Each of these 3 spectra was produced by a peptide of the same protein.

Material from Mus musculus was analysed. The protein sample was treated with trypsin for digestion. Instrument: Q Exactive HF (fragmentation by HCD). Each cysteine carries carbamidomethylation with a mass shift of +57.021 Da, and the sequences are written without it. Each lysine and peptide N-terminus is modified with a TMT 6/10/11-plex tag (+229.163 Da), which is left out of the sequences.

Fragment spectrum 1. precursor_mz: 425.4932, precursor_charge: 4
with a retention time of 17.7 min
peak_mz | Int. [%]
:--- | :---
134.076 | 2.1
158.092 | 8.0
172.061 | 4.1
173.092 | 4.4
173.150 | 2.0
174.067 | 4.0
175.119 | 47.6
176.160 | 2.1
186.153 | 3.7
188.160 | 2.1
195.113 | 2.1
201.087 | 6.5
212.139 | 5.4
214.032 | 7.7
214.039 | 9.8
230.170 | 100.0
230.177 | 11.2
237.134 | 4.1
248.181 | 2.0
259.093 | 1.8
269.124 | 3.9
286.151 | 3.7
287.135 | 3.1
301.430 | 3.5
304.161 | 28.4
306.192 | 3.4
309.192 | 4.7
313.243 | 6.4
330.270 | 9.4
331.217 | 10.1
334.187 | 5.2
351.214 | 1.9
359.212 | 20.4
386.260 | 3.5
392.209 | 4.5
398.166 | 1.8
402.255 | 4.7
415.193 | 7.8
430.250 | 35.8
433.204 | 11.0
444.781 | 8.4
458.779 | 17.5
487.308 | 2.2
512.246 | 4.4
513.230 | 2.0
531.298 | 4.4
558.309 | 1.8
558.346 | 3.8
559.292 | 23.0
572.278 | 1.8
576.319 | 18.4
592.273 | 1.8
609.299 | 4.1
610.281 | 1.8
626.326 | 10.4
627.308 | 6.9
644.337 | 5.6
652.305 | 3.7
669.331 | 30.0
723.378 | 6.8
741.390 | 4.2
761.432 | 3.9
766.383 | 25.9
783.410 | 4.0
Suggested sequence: EAEKPPREER
Match confidence: very strong, 99%
Runners-up: none found
Fragment ions: 175.119 -> y1 | 304.161 -> y2 | 433.204 -> y3 | 783.410 -> y6 | 392.209 -> y6++ | 359.212 -> b1 | 430.250 -> b2 | 559.292 -> b3 | 458.779 -> b4++ | 158.092 -> y1-NH3 | 286.151 -> y2-H2O | 287.135 -> y2-NH3 | 415.193 -> y3-H2O | 572.278 -> y4-NH3 | 669.331 -> y5-NH3 | 766.383 -> y6-NH3 | 331.217 -> a1 | 402.255 -> a2 | 531.298 -> a3 | 173.092 -> internal-AE-CO | 195.113 -> internal-PP | 201.087 -> internal-AE | 259.093 -> internal-EE | 351.214 -> internal-PPR | 487.308 -> internal-EK | 512.246 -> internal-PREE | 558.346 -> internal-AEK | 609.299 -> internal-PPREE | 230.170 -> intact tag

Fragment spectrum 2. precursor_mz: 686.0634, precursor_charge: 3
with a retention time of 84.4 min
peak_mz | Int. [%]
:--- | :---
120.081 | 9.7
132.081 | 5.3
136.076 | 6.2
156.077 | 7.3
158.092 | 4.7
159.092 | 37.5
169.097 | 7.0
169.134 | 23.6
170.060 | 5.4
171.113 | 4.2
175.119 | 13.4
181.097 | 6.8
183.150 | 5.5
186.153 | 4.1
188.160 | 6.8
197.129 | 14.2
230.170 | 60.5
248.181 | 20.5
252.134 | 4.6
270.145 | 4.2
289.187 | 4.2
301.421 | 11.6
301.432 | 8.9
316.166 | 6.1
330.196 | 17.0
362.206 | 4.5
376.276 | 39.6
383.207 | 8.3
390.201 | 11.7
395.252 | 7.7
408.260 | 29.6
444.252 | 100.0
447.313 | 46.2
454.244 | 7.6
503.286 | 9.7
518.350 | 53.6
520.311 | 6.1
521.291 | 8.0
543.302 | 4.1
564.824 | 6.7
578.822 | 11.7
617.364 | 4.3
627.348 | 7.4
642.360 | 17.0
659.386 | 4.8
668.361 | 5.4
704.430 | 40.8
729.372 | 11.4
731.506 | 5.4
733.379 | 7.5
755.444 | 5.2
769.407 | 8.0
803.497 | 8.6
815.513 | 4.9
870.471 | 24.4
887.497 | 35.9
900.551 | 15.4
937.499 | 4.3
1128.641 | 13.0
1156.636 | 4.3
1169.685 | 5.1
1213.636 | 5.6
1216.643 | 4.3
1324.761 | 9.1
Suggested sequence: CLRLDPTAPVWAAK
Match confidence: very strong, 99%
Runners-up: none found
Fragment ions: 376.276 -> y1 | 447.313 -> y2 | 518.350 -> y3 | 704.430 -> y4 | 803.497 -> y5 | 900.551 -> y6 | 1169.685 -> y9 | 390.201 -> b1 | 503.286 -> b2 | 659.386 -> b3 | 330.196 -> b3++ | 887.497 -> b5 | 444.252 -> b5++ | 543.302 -> b7++ | 1156.636 -> b8 | 578.822 -> b8++ | 627.348 -> b9++ | 642.360 -> b3-NH3 | 755.444 -> b4-NH3 | 870.471 -> b5-NH3 | 362.206 -> a1 | 1128.641 -> a8 | 169.097 -> internal-AP | 169.134 -> internal-PV-CO | 197.129 -> internal-PV | 252.134 -> internal-PTA-H2O | 270.145 -> internal-PTA | 383.207 -> internal-PVW | 454.244 -> internal-APVW | 159.092 -> immonium W | 230.170 -> intact tag

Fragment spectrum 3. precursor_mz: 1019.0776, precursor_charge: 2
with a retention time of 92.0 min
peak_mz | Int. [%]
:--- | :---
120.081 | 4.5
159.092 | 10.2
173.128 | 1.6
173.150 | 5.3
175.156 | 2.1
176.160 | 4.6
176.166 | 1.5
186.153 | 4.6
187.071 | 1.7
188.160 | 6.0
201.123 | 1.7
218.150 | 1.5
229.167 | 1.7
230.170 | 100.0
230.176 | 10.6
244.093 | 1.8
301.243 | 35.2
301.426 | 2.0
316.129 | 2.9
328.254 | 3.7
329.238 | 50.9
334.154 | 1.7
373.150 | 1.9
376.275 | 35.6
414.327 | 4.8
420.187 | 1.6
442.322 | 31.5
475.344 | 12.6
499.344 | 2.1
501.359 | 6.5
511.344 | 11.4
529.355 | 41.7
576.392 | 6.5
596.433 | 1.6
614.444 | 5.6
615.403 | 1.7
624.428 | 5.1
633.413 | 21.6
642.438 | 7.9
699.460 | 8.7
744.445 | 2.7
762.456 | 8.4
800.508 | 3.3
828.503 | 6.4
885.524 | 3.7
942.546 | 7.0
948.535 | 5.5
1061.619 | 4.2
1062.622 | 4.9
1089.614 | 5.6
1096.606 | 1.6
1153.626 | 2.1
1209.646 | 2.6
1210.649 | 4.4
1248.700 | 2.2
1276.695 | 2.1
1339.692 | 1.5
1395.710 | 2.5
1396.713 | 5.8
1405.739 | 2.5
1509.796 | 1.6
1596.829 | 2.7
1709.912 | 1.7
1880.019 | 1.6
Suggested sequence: VLSIGEGGFWEGTVK
Match confidence: very strong, 99%
Runners-up: none found
Fragment ions: 376.275 -> y1 | 475.344 -> y2 | 576.392 -> y3 | 633.413 -> y4 | 762.456 -> y5 | 948.535 -> y6 | 1209.646 -> y9 | 1395.710 -> y11 | 329.238 -> b1 | 442.322 -> b2 | 529.355 -> b3 | 642.438 -> b4 | 699.460 -> b5 | 828.503 -> b6 | 885.524 -> b7 | 942.546 -> b8 | 1089.614 -> b9 | 615.403 -> y4-H2O | 744.445 -> y5-H2O | 511.344 -> b3-H2O | 624.428 -> b4-H2O | 301.243 -> a1 | 414.327 -> a2 | 501.359 -> a3 | 614.444 -> a4 | 800.508 -> a6 | 1061.619 -> a9 | 173.128 -> internal-LS-CO | 187.071 -> internal-GE | 201.123 -> internal-LS | 244.093 -> internal-GEG | 316.129 -> internal-WE | 334.154 -> internal-FW | 373.150 -> internal-WEG | 120.081 -> immonium F | 159.092 -> immonium W | 230.170 -> intact tag | 1062.622 -> a9 isotope

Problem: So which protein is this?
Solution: SH3 and multiple ankyrin repeat domains protein 3 (Shank3, Q4ACU6).